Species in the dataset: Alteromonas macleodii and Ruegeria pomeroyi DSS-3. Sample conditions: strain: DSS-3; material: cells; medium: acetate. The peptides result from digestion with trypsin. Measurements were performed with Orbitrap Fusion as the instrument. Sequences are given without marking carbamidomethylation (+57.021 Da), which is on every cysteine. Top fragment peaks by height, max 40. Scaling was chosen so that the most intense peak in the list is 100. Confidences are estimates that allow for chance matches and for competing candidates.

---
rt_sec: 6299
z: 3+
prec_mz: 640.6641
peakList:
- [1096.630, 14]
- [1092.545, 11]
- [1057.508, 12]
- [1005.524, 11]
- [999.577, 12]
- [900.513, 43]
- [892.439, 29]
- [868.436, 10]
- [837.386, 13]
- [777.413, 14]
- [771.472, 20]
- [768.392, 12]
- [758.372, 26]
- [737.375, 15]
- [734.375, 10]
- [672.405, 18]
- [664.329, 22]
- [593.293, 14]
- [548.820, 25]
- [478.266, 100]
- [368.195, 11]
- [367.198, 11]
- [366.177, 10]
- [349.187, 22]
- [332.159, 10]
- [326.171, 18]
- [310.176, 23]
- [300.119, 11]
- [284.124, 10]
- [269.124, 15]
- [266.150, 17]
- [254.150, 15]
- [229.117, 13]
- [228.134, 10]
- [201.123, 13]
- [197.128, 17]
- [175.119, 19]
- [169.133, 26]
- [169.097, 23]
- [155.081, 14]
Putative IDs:
1. AGVSAPPATYLDLADPAYK: 0.90
Mods: none
Calculated mass: 1918.9676 Da
Precursor error: +1.5 ppm
Intensity explained: 38%
Cleavages seen: 8 of 18
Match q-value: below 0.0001
Protein: Ferric iron ABC transporter, periplasmic ferric iron-binding protein (SPO3287, Q5LNC5)
Location: 144-162
Precursor neutral mass: 1918.970 Da
Residues the ladder does not order: A1-V3, S4-Y10, P16-A17, Y18-K19
Assigned peaks:
478.27	y4
892.44	y8
310.18	y2
664.33	y6
266.15	APP internal
777.41	y7
593.29	y5
367.20	PPAT internal
1005.52	y9
368.20	b5-H2O
228.13	b3
332.16	PAY internal
284.12	ADP internal